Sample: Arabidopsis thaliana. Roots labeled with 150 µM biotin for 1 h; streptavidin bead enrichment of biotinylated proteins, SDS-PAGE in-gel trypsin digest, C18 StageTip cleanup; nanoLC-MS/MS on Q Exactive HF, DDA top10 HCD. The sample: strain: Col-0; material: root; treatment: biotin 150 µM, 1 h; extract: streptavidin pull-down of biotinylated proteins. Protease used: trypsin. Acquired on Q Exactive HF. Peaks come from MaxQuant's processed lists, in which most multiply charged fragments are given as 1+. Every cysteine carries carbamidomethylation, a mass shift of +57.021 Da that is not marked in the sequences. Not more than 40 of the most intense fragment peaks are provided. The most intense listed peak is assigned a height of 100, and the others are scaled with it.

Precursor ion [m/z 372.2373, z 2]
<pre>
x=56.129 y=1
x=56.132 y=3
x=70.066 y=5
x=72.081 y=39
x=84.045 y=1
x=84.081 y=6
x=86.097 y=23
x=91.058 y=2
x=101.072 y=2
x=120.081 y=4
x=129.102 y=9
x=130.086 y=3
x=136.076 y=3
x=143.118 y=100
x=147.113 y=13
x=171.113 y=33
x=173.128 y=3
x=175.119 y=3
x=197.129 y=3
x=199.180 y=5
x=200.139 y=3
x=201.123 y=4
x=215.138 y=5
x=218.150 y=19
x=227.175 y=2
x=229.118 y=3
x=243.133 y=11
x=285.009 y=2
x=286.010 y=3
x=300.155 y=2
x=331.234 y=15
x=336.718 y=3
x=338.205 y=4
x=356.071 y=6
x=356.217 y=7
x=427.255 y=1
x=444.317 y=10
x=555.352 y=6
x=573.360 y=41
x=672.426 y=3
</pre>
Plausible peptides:
#1 AVEILAK: 0.99
Modified residues: none; Molecular formula: C34H62N8O10; Calculated monoisotopic mass: 742.4589 Da; Precursor mass error: +1.6 ppm; Cleavages seen: 6 of 6; Order not fixed by the main ion series: none
What each peak is: {"Imm-V": 72.081, "Imm-E-H2O": 84.045, "Imm-K-NH3": 84.081, "Imm-L/I": 86.097, "y1-H2O": 129.102, "y1-NH3": 130.086, "a2": 143.118, "y1": 147.113, "b2": 171.113, "internal IL-CO": 199.180, "y2-H2O": 200.139, "y2-NH3": 201.123, "internal EI-CO": 215.138, "y2": 218.150, "internal IL": 227.175, "internal VE": 229.118, "internal EI": 243.133, "b3": 300.155, "y3": 331.234, "y6 2+": 336.718, "internal EIL-H2O": 338.205, "internal EIL": 356.217, "internal EILA": 427.255, "y4": 444.317, "y5-H2O": 555.352, "y5": 573.360, "y6": 672.426}